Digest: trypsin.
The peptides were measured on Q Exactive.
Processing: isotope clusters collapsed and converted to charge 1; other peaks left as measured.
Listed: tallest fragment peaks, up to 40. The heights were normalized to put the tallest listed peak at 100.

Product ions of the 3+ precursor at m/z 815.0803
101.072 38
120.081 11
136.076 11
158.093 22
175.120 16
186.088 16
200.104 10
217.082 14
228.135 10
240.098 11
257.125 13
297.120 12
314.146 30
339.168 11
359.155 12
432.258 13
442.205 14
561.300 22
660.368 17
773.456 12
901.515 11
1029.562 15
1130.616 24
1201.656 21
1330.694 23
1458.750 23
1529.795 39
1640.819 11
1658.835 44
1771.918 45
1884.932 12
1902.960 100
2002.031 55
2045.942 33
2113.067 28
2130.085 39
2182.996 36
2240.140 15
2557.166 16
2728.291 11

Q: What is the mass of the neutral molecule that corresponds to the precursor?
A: 2442.219 Da. Working: subtract the proton mass 1.00728 from the m/z, then multiply by 3.

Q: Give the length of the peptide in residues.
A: A total of 21 residues.

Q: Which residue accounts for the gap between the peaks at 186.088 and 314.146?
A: The gap equals 128.058 and corresponds to glutamine (Q), which has a residue mass of 128.059.

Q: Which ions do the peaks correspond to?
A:
175.120,y1
432.258,y3
561.300,y4
660.368,y5
773.456,y6
901.515,y7
1029.562,y8
1130.616,y9
1201.656,y10
1330.694,y11
1458.750,y12
1529.795,y13
1658.835,y14
1771.918,y15
1902.960,y16
2002.031,y17
2130.085,y18
186.088,b2
314.146,b3
442.205,b4
1640.819,y14-H2O
2113.067,y18-NH3
2240.140,y19-H2O
297.120,b3-NH3
158.093,a2
200.104,int AQ
228.135,int QV
257.125,int QQ
101.072,imm. Q

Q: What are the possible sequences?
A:
1. NAQQVMLQ[Deamidated]AQEATQQLVEKER (confidence 98%)

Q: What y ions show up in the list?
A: y1, y3, y4, y5, y6, y7, y8, y9, y10, y11, y12, y13, y14, y15, y16, y17 and y18.